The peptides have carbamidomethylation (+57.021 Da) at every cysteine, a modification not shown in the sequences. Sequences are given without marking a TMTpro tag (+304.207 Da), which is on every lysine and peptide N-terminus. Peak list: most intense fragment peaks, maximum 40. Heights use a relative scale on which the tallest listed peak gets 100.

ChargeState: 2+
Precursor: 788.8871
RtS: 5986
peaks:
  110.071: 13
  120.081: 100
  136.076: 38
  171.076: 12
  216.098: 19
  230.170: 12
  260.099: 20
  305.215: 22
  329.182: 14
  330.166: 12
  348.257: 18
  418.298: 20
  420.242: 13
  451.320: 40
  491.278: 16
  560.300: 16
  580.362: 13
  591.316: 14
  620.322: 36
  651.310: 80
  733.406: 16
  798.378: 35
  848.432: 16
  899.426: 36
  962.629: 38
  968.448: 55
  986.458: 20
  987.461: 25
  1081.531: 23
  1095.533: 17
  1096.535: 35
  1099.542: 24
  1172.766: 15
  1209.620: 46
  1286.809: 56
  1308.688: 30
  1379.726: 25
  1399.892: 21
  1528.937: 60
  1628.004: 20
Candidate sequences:
  DACFTSLMNTL 99%
Share of listed intensity explained: 41% | Backbone bonds with an ion: 7 of 10 | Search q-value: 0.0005 | Species: Rattus norvegicus | Specificity: one end was not made by the enzyme | Order not shown by the fragments: M8-L11
Assignments: [(591.32, "y5"), (420.24, "b1"), (491.28, "b2"), (651.31, "b3"), (798.38, "b4"), (899.43, "b5"), (986.46, "b6"), (1099.54, "b7"), (329.18, "y3-18"), (330.17, "y3-17"), (968.45, "b6-18"), (1081.53, "b7-18"), (120.08, "imm F"), (305.22, "whole tag")]

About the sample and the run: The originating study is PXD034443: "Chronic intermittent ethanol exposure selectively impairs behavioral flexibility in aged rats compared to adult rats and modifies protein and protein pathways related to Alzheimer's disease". The sample derives from Rattus norvegicus. The sample: material: hippocampus; time: aged (70 weeks old at start); tmt mix: ethanol gavage and water gavage rats; fraction: 3. Enzyme: trypsin. Acquisition instrument: Q Exactive HF.